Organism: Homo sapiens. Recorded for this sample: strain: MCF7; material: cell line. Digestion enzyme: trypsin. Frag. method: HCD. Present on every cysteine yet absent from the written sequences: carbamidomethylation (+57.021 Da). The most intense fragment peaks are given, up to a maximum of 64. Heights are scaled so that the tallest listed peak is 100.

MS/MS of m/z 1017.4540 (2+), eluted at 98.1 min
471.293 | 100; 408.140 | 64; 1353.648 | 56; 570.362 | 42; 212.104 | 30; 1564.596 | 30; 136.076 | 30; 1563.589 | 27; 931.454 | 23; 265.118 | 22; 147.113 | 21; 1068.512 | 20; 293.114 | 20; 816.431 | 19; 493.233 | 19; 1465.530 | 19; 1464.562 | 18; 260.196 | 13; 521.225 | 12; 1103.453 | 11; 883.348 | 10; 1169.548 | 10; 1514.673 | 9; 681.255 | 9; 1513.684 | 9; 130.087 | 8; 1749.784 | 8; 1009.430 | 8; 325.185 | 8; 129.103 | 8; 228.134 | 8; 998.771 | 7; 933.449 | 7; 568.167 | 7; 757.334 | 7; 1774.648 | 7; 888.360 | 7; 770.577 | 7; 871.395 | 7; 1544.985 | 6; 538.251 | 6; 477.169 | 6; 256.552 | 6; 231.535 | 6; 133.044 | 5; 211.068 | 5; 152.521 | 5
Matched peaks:
147.113: y1
260.196: y2
471.293: y4
570.362: y5
816.431: y7
931.454: y8
1068.512: y9
1169.548: y10
1353.648: y12
1513.684: y13
757.334: y13^2
871.395: y15^2
293.114: b2
408.140: b3
521.225: b4
681.255: b5
1103.453: b9
1563.589: b13
129.103: y1-H2O
130.087: y1-NH3
265.118: a2
493.233: a4
212.104: internal PN
228.134: internal NI
325.185: internal PNI
133.044: immonium C(cam)
136.076: immonium Y
1564.596: b13+i
Matches: {"YEDICPSTHN(deam)MDVPNIK": "99%"}
PTMs: deamidation on N10
Elemental formula: C86H132N22O31S2
Calculated mass: 2032.8870 Da
Error: +3.2 ppm
Intensity explained: 80%
Bonds covered: 12 of 16
Stretches of unproven order: Y1-E2, P6-S7, M11-D12, P14-N15